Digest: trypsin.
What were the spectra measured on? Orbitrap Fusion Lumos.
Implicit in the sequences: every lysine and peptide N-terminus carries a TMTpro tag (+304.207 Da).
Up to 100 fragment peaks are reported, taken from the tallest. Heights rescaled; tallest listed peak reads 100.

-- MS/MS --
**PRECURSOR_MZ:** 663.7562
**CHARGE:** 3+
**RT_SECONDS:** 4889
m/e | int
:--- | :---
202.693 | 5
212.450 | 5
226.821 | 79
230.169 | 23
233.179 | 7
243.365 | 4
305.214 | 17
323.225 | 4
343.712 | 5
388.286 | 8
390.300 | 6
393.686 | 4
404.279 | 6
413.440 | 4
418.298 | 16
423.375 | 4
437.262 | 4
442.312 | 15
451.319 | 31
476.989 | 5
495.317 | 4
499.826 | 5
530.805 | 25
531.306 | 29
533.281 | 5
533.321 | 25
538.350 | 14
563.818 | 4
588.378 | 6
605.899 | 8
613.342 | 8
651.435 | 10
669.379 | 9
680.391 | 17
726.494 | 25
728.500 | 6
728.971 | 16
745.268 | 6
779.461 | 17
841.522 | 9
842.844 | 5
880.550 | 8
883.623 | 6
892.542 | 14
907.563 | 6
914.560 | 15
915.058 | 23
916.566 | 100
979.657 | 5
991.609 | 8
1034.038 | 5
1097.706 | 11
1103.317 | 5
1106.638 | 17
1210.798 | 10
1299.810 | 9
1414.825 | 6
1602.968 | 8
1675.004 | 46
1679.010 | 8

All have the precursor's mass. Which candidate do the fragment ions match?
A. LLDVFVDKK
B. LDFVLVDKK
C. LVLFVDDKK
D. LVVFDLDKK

B; LDFVLVDKK. Matched b and y ion counts: 9 for A, 15 for B, 7 for C and 7 for D.

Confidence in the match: 99%
Marked peaks: cleaved tag (305.214); a1 (390.300); b1 (418.298); y2(2+) (442.312); y1 (451.319); y3(2+) (499.826); b2 (533.321); y5(2+) (605.899); b3 (680.391); y7(2+) (728.971); b4 (779.461); y2 (883.623); b5 (892.542); b6 (991.609); y4 (1097.706); b7 (1106.638); y5 (1210.798)